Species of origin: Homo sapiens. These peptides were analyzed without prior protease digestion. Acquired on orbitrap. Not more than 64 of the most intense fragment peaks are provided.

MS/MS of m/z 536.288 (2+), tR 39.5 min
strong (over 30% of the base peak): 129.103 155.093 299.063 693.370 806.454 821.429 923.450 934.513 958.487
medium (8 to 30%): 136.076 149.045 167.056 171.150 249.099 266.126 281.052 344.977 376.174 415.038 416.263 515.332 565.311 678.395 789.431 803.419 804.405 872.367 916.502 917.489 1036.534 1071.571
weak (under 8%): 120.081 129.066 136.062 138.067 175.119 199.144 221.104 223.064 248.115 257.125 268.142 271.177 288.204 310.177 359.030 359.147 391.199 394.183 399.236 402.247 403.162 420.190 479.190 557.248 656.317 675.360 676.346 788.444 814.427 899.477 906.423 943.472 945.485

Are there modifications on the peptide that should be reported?
None to report.

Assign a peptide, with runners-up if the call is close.
HQQYVQRI, near certain, 99%

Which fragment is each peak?
immonium Y (136.076), b2-H2O (248.115), b2-NH3 (249.099), int. QQ (257.125), b2 (266.126), y2-NH3 (271.177), y2 (288.204), b3-H2O (376.174), int. QYV (391.199), b3 (394.183), y3-NH3 (399.236), y3 (416.263), int. QQY (420.190), y4 (515.332), b4 (557.248), b5 (656.317), y5 (678.395), y6-NH3 (789.431), y6 (806.454), y7-NH3 (917.489), b7-NH3 (923.450), y7 (934.513), precursor (1071.571)

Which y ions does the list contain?
y2, y3, y4, y5, y6 and y7.

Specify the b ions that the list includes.
b2, b3, b4 and b5.